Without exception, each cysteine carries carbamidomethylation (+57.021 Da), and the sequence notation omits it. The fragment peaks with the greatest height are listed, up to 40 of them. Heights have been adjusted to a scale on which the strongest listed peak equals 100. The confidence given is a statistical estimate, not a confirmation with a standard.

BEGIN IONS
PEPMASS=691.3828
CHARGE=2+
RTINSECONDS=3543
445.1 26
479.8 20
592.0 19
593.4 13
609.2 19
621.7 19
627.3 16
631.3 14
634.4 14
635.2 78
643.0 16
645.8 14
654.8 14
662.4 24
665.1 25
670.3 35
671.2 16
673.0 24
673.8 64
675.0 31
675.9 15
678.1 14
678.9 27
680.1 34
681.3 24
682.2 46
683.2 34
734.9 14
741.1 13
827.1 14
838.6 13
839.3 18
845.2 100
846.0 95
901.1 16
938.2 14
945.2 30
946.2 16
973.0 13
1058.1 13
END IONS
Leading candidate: LPLIDLENETPK (prob. 90%)
PTMs: none
Chemical formula: C62H104N14O21
Matched intensity: 12%
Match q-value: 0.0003
Stretches of unproven order: P2-K12
Fragment ions:
m/z 635.2: y11²⁺
m/z 682.2: prec-H2O²⁺

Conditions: The digesting enzyme was trypsin. Fragmentation was carried out by CID. Fragment m/z values are accurate only to about 0.5.